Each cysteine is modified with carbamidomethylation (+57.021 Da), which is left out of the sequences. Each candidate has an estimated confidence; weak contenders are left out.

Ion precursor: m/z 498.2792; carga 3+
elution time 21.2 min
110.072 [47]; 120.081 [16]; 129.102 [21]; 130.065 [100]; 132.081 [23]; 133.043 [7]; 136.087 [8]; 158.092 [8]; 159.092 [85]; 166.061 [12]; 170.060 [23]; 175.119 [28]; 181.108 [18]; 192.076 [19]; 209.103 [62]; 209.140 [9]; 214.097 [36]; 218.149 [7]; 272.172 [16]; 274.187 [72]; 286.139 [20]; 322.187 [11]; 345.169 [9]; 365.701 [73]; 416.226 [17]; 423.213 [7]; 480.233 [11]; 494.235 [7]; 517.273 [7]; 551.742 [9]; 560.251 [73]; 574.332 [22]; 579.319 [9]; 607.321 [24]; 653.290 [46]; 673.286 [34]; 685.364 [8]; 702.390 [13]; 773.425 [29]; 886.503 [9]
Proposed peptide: AHIDGLIAQGKDVR (confidence 99%)
Modified residues: none | Chemical formula: C64H109N21O20 | Theoretical neutral mass: 1491.8158 Da | Intensity explained: 36% | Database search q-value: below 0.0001 | Species: Caulobacter vibrioides
Assignments: 175.12 is y1; 274.19 is y2; 574.33 is y5; 702.39 is y6; 773.43 is y7; 886.50 is y8; 209.10 is b2; 322.19 is b3; 494.24 is b5; 607.32 is b6; 158.09 is y1-NH3; 685.36 is y6-NH3; 181.11 is a2; 286.14 is internal IDG; 110.07 is imm H

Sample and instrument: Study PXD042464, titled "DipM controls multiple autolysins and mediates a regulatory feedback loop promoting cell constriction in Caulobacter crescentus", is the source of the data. The sample material stems from Caulobacter vibrioides. The sample: strain: NA1000 derivative; material: cells; extract: anti-FLAG co-immunoprecipitation after formaldehyde crosslinking. The proteins underwent trypsin digestion. These are HCD spectra acquired on Q Exactive Plus.